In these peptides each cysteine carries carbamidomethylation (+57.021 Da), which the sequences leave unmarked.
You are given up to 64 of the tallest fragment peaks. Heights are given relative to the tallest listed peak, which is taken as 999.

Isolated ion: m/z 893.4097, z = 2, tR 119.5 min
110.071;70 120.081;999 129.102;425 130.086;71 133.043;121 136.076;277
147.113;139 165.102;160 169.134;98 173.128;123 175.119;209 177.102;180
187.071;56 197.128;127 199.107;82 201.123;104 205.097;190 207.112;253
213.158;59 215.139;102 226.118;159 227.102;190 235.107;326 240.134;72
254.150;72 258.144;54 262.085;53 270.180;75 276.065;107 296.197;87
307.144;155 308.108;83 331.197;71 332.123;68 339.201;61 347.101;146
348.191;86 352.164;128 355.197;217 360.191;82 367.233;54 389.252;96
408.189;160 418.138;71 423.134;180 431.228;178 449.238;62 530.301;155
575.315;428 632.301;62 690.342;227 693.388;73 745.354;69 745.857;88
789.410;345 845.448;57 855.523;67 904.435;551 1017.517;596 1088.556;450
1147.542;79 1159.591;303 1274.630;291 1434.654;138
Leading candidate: GFFCDAALDVDGETLR
Probability: 99%
Molecular formula: C77H116N20O27S; Calculated monoisotopic mass: 1784.8039 Da; Error: +0.5 ppm; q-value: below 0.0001; Precursor neutral mass: 1784.805 Da; Order taken from the database: G1-F2, G12-E13, T14-L15
Interpreted peaks: 175.119 y1+, 389.252 y3+, 575.315 y5+, 690.342 y6+, 789.410 y7+, 904.435 y8+, 1017.517 y9+, 1088.556 y10+, 1159.591 y11+, 1274.630 y12+, 1434.654 y13+, 205.097 b2+, 352.164 b3+, 177.102 a2+, 187.071 internal-DA, 197.128 internal-TL-H2O, 215.139 internal-TL, 276.065 internal-CD, 308.108 internal-FC, 347.101 internal-CDA, 418.138 internal-CDAA, 423.134 internal-FCD, 120.081 immonium F, 133.043 immonium C(cam)

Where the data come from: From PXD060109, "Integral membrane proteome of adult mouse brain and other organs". Organism(s): Mus musculus. Recorded for this sample: genotype: wild type; material: forebrain; extract: integral membrane fraction (carbonate-extracted); time: adult. Digested with trypsin.